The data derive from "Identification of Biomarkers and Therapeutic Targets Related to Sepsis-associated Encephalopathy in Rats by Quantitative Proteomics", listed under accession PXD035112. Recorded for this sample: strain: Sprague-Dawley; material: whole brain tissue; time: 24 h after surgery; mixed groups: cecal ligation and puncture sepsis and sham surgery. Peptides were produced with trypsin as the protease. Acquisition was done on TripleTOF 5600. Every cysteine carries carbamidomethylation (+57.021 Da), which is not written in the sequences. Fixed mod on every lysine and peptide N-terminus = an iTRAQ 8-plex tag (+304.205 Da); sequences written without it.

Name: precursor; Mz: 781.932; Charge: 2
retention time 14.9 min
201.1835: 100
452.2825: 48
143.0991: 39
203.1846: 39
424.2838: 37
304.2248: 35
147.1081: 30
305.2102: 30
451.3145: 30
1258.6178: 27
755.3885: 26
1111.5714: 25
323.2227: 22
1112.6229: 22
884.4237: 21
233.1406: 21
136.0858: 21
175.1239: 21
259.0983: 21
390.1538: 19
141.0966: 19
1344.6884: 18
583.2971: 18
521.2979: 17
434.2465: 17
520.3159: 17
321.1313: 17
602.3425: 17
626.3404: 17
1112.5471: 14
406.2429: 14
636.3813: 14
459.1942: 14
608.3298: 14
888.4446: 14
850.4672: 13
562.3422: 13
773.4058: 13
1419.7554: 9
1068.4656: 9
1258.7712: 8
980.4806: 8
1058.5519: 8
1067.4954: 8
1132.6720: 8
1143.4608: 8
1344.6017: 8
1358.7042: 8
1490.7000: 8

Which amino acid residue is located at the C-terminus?
Lysine [K].

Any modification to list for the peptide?
No, none to report.

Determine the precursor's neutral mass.
The expression (m/z − 1.00728) × 2 evaluates to 1561.849 Da.

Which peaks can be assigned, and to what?
y1 +K 451.3145 | y7 1111.5714 | b1 +F 452.2825 | b3 +SS 626.3404 | b4 +E 755.3885 | b5 +E 884.4237 | b7 +LD 1112.5471 | b2-H2O 521.2979 | b3-H2O 608.3298 | a1 424.2838 | precursor-NH3++ 773.4058 | tag ion 305.2102

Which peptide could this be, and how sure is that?
#1 FSSEELDK	near certain, 98%

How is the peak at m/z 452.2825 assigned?
The peak at m/z 452.2825 comes from b1, that is, the first residue (F), charge 1+.

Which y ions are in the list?
y1 and y7.